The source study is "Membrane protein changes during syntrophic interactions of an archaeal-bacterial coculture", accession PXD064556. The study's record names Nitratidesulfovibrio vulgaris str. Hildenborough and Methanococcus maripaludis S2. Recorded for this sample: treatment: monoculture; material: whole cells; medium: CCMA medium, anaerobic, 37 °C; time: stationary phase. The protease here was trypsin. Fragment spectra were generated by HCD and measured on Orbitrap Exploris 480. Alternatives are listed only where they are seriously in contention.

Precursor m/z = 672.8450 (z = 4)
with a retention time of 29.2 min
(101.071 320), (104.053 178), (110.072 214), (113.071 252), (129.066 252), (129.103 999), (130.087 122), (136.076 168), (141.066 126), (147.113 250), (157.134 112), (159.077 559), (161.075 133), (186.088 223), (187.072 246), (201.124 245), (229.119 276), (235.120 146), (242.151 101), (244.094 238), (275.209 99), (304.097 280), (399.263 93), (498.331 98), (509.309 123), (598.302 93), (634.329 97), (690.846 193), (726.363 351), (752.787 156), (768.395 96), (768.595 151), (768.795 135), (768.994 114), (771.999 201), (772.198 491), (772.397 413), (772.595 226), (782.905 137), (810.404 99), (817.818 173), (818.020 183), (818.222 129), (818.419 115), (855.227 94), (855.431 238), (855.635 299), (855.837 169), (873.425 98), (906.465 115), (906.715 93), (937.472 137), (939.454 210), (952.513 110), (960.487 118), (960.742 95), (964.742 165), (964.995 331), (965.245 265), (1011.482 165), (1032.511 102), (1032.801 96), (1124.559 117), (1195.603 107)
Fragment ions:
147.113 y1
952.513 y8
1195.603 y10
598.302 y10²⁺
690.846 y12²⁺
726.363 y13²⁺
782.905 y14²⁺
186.088 b2
1011.482 b9
1124.559 b10
810.404 b22³⁺
129.103 y1-H2O
130.087 y1-NH3
Best candidate: ANNPEKIDELLANANESNSKEFLK, strong, 90%
Formula: C115H186N32O42 | Monoisotopic mass: 2687.3402 Da | Backbone bonds with an ion: 9 of 23 | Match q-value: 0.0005 | Protein match: acetate--CoA ligase (ADP-forming) (acd, Q6M0L7) | Taxon: Methanococcus maripaludis | Observed mass: 2687.351 Da | Order not fixed by the main ion series: A1-N2, N3-E9, N13-A14, N15-E16, S17-F22